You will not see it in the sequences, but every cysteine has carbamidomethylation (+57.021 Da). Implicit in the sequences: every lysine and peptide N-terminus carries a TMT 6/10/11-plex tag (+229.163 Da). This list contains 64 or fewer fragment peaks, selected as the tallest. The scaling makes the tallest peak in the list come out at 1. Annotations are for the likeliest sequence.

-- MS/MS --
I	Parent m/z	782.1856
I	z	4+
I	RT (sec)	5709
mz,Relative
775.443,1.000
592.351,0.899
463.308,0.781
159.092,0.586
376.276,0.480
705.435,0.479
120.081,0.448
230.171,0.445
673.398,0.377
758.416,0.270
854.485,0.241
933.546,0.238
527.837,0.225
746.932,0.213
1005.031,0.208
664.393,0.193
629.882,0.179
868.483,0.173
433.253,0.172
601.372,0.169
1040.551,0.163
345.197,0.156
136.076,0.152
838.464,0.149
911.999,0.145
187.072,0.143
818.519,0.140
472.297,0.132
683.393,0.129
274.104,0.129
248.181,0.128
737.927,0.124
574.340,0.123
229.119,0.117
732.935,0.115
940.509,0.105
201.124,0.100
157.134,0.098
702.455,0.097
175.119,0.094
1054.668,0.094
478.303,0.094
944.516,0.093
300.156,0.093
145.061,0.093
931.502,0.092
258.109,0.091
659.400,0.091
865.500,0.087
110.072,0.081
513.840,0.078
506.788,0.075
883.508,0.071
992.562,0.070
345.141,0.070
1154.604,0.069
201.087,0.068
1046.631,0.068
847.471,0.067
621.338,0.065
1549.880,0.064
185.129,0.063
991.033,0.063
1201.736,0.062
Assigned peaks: 120.081 = immonium F | 145.061 = internal-GS | 157.134 = internal-AI-CO | 159.092 = immonium W | 185.129 = internal-AI | 187.072 = internal-GE | 201.087 = internal-EA | 201.124 = internal-ID-CO | 229.119 = internal-ID | 230.171 = intact tag | 258.109 = internal-GEA | 274.104 = internal-SGE | 300.156 = internal-AID | 345.141 = internal-SGEA | 345.197 = b1 | 376.276 = y1 | 463.308 = y2 | 478.303 = b5++ | 527.837 = b6++ | 574.340 = y3-H2O | 592.351 = y3 | 601.372 = b7++ | 629.882 = b8++ | 664.393 = b9-H2O++ | 673.398 = b9++ | 702.455 = b2 | 705.435 = y4 | 737.927 = b10-H2O++ | 746.932 = b10++ | 775.443 = b11++ | 818.519 = y5 | 868.483 = b12++ | 911.999 = b13++ | 931.502 = b14-H2O++ | 933.546 = y6 | 940.509 = b14++ | 1005.031 = b15++ | 1040.551 = b16++ | 1046.631 = y7 | 1054.668 = b6 | 1154.604 = b18++ | 1201.736 = b7 | 1549.880 = b11
Sequence: DKPVGVFGSFGWSGEAIDLLESK
Confidence: 99%
Also possible: none
Chemical formula: C136[13C]12H228N29[15N]3O41
Monoisotopic mass: 3124.7053 Da
Precursor mass error: +2.5 ppm
Share of listed intensity explained: 80%
Cleavages seen: 20 of 22
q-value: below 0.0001
Observed mass: 3124.713 Da
Residues the ladder does not order: P3-G5

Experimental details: The sample is from Synechococcus elongatus PCC 7942 = FACHB-805. Sample details: strain: PCC 7942; method: TMT labelling, nanoLC-MS/MS Q Exactive HF-X, HCD DDA; mixed conditions: uninduced, 2 h induced, 4 h induced degron system (3 replicates each). The proteins were cleaved with trypsin.